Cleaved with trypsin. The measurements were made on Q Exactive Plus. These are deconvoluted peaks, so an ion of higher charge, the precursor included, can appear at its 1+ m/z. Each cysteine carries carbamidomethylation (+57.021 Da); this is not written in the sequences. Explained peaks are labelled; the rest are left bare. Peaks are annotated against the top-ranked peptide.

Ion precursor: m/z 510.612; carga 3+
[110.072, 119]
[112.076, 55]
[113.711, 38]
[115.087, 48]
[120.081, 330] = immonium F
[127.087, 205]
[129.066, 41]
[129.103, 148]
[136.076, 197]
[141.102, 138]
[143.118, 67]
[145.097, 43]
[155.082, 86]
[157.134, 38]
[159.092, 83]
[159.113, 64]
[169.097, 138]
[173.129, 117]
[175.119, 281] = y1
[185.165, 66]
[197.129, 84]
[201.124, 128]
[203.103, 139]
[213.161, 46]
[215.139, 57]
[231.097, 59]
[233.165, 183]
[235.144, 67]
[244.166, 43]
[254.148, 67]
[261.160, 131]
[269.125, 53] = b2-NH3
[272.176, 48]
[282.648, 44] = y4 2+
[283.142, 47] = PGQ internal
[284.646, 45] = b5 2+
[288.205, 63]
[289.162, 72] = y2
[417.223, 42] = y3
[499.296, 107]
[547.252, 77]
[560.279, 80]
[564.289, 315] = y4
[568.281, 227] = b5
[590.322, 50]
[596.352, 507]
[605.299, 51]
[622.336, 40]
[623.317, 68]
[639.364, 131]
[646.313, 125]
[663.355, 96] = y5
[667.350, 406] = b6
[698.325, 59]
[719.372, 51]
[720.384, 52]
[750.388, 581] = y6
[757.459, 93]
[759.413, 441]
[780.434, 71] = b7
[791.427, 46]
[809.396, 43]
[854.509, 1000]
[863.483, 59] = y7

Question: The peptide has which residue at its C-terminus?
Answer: That is arginine (R).

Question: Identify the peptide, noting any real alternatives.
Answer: {"ERPGQVLSVFQNR": 0.99}

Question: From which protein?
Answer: Oxidoreductase YdgJ (ydgJ, A0A9P1RB05), residues 121 to 133; it is shared, with other genes numbering 8.

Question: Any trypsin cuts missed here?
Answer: Missed sites: 0.